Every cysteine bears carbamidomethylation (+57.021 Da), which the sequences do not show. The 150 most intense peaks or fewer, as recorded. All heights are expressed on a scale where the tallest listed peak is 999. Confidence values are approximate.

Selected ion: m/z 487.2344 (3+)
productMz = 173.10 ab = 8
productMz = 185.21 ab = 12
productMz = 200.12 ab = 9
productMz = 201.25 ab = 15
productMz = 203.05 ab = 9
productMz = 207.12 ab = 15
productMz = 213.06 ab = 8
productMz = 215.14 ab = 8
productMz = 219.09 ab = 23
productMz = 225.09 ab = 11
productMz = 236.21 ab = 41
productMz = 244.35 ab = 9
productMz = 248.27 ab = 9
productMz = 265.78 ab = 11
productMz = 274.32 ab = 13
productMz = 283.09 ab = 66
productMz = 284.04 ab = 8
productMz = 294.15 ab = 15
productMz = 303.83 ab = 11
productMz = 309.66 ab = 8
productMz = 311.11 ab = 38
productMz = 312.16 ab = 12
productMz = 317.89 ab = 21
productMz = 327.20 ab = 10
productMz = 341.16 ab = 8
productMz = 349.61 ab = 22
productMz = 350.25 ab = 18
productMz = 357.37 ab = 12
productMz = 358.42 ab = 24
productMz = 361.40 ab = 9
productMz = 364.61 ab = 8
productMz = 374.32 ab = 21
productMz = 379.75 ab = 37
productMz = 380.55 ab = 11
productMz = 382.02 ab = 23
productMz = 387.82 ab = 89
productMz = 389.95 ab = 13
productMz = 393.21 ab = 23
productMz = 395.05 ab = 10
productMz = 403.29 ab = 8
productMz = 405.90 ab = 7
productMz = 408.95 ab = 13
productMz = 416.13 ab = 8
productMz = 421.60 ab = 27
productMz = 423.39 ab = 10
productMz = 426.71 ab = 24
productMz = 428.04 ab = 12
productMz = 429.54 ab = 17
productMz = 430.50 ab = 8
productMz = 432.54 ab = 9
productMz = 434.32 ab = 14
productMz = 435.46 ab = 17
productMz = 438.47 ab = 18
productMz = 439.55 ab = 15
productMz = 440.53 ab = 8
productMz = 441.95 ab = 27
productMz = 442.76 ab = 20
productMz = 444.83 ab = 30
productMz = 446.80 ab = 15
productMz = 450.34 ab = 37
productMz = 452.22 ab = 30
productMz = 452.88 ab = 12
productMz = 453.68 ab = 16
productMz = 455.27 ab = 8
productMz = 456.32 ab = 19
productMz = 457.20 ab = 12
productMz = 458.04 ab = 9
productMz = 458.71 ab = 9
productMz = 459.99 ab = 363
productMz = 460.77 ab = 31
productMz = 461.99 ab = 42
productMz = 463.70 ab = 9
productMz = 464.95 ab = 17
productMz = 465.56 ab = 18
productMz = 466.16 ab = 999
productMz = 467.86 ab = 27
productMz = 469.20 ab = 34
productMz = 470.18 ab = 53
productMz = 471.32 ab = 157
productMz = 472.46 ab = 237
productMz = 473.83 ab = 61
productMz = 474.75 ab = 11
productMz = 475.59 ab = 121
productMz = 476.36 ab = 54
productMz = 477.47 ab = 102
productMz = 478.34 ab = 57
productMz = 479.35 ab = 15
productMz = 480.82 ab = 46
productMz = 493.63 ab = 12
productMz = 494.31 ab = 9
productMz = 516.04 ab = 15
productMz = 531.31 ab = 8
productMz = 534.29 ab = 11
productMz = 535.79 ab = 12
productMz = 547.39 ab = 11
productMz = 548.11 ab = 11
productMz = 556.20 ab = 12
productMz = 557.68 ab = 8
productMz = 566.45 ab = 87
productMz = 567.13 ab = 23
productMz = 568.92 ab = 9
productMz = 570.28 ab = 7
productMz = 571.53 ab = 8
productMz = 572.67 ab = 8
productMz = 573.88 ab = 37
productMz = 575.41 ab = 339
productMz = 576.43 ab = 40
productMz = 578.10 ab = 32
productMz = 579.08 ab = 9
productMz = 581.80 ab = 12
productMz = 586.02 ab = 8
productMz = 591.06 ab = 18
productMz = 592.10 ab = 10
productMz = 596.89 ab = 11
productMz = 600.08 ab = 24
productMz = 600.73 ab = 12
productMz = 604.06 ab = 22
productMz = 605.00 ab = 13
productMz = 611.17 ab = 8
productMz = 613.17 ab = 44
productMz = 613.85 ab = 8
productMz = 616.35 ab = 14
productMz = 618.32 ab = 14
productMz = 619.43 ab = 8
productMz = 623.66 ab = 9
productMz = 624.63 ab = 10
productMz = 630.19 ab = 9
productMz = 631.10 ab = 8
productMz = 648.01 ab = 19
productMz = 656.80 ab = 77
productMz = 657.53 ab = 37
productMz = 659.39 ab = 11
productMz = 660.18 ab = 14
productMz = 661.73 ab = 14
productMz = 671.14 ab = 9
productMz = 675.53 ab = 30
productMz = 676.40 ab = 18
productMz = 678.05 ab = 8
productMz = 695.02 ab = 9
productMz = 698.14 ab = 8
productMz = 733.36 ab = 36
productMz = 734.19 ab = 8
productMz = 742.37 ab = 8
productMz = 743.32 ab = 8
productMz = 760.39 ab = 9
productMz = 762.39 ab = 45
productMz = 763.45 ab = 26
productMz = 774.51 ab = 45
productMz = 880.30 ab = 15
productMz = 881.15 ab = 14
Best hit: M(+15.99)YYSHSGFPGGIK
Certainty: confident, 99%
Molecular formula: C67H94N16O19S
Precursor mass error: +14.5 ppm
Bond coverage: 7 of 12
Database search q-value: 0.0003
Assigned peaks: 374.32 -> y4+, 471.32 -> y5+, 762.39 -> y8+, 450.34 -> y9++, 575.41 -> y11++, 656.80 -> y12++, 311.11 -> b2+, 393.21 -> b6++, 566.45 -> y11-H2O++, 283.09 -> a2+, 763.45 -> y8+ 13C

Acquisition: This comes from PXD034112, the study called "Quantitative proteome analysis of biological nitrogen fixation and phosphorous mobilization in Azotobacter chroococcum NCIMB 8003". Cleaved with trypsin. The fragmentation method was CID, and the measurements were made on Orbitrap Fusion. The fragment scans are low resolution (about ±0.5 m/z).